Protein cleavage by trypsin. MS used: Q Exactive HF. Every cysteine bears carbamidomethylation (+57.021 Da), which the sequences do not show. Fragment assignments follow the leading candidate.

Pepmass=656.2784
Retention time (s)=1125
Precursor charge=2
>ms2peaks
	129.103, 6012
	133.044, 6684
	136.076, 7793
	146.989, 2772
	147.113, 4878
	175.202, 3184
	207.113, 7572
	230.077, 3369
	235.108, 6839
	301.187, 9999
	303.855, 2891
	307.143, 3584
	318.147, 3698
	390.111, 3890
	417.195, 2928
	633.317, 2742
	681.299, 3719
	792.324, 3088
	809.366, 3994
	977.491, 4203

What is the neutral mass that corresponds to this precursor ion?
Result 1310.542 Da; calc: (m/z − 1.00728) × 2.

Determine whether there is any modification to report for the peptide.
Yes. Modification entry: oxidation on M6.

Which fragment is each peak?
147.113: y1 +K; 307.143: y2 +C; 681.299: y5 +M(ox)VQ; 809.366: y6 +Q; 230.077: b2 +DN; 390.111: b3 +C; 129.103: y1-H2O; 417.195: y3-H2O; 792.324: y6-NH3; 133.044: imm(C(cam))

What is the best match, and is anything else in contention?
1. DNCIQM(ox)VQCK (prob. 99%)

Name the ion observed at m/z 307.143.
What appears at m/z 307.143 is y2, namely the last 2 residues (CK), charge 1+.

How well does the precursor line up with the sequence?
Error in ppm: +0.4 (calculated m/z 656.2781).

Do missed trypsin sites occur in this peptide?
Count: 0.